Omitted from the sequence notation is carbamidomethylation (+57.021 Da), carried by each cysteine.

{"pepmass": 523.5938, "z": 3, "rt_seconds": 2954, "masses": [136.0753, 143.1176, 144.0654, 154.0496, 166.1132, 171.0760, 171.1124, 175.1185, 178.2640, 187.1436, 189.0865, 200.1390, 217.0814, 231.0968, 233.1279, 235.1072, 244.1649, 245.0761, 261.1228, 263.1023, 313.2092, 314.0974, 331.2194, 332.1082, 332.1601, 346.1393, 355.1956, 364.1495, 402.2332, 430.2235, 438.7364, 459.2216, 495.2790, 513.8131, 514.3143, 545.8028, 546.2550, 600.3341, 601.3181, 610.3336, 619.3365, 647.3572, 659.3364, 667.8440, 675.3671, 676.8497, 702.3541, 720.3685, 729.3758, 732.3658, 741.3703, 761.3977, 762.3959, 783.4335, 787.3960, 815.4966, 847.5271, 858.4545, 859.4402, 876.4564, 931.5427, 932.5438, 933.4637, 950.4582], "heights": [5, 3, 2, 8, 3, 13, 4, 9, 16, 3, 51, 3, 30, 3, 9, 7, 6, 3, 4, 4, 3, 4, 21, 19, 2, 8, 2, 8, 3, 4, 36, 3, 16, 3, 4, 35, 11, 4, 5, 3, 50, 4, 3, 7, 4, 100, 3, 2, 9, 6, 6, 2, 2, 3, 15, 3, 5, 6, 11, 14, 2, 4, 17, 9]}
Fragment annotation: [(175.12, "y1"), (331.22, "y2"), (166.11, "y2(2+)"), (438.74, "y7(2+)"), (495.28, "y8(2+)"), (545.80, "y9(2+)"), (619.34, "y10(2+)"), (676.85, "y11(2+)"), (741.37, "y12(2+)"), (217.08, "b2"), (332.11, "b3"), (313.21, "y2-18"), (761.40, "y6-18"), (858.45, "y7-18"), (859.44, "y7-17"), (430.22, "y7-17(2+)"), (610.33, "y10-18(2+)"), (667.84, "y11-18(2+)"), (732.37, "y12-18(2+)"), (314.10, "b3-18"), (189.09, "a2"), (235.11, "int(AY)"), (245.08, "int(ED)"), (263.10, "int(DF)"), (332.16, "int(PAY)"), (346.14, "int(DFT-18)"), (364.15, "int(DFT)"), (546.26, "int(PAYVD)"), (702.35, "int(PAYVDR)"), (136.08, "imm. Y")]
Match: SEDFTLPAYVDRR
Estimated confidence: 0.99
Close rivals: none close
PTMs: none | Monoisotopic mass: 1567.7631 Da | Precursor error: -2.2 ppm | Intensity explained: 71% | Cleavages seen: 8 of 12 | Residues the ladder does not order: P7-D11

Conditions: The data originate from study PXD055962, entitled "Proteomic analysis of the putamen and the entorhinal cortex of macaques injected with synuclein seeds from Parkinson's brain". Experimental condition: organism: Papio (baboon). The digest was prepared with trypsin. Fragmentation by HCD; spectra measured on Orbitrap Fusion Lumos.